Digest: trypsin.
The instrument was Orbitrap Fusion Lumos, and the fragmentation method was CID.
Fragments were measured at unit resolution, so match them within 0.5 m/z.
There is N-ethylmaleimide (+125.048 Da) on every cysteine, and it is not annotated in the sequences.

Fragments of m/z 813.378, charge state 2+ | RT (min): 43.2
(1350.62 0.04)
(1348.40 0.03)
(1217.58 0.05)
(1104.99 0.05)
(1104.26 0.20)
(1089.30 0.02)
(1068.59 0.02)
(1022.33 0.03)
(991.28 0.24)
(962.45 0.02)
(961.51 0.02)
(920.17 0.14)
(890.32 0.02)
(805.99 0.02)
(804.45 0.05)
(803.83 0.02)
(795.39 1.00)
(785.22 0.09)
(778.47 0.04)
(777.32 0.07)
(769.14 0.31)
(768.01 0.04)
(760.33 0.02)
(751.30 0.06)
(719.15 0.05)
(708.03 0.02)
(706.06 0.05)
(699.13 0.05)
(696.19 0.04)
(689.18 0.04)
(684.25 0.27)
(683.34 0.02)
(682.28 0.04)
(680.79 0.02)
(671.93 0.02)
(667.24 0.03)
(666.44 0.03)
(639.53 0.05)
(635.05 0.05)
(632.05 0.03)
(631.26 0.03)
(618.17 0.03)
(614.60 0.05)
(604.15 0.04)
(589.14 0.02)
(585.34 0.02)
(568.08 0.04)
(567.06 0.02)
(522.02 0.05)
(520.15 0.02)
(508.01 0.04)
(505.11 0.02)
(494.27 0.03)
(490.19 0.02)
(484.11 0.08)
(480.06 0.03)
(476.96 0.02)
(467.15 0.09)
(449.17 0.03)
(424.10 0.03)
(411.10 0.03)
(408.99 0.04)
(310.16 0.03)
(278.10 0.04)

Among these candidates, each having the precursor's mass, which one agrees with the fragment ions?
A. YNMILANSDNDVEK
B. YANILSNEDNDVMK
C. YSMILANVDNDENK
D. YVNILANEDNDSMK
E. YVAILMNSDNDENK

Option A, YNMILANSDNDVEK.

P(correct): 99%
Ions assigned:
490.19  y4
604.15  y5
719.15  y6
920.17  y8
991.28  y9
1104.26  y10
1348.40  y12
278.10  b2
408.99  b3
522.02  b4
635.05  b5
706.06  b6
1022.33  b9
505.11  b4-NH3
618.17  b5-NH3
689.18  b6-NH3
890.32  b8-NH3